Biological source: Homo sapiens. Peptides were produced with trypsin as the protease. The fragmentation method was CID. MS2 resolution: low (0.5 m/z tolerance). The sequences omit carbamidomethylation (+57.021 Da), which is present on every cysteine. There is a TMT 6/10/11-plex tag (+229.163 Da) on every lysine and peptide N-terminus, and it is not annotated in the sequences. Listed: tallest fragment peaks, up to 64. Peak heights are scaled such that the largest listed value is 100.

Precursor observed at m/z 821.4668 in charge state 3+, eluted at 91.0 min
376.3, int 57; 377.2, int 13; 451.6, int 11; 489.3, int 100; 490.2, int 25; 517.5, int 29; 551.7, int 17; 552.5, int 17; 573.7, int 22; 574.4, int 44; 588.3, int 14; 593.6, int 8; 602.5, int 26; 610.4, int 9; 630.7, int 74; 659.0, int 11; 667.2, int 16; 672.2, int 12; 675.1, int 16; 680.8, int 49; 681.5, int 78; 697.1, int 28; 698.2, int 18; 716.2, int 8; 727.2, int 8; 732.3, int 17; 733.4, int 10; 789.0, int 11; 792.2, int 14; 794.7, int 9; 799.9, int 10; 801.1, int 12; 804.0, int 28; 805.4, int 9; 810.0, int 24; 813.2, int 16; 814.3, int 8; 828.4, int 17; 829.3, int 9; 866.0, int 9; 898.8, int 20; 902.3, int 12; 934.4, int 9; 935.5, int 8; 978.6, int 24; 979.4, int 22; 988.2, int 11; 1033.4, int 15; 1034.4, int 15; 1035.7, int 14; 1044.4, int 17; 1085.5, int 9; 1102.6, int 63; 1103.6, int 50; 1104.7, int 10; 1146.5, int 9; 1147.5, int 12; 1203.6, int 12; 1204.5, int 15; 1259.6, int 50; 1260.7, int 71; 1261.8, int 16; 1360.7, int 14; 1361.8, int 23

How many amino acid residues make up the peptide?
Length: 19 residues.

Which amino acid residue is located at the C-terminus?
K, that is, lysine.

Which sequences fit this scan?
ESLETLMLITPADSGSVLK, almost certain, 99%

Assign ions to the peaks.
{"y(1)": 376.3, "y(2)": 489.3, "y(3)": 588.3, "y(5)": 732.3, "y(7)": 934.4, "y(9)": 1102.6, "y(9)^2": 551.7, "y(10)": 1203.6, "y(10)^2": 602.5, "y(11)^2": 659.0, "b(6)": 902.3, "b(7)": 1033.4, "b(8)": 1146.5, "b(9)": 1259.6, "b(9)^2": 630.7, "b(10)": 1360.7, "b(10)^2": 680.8, "b(14)^2": 866.0, "y(10)-H2O^2": 593.6, "b(17)-H2O^2": 978.6, "y(1)+i": 377.2, "y(2)+i": 490.2, "y(5)+i": 733.4, "y(9)+i": 1103.6}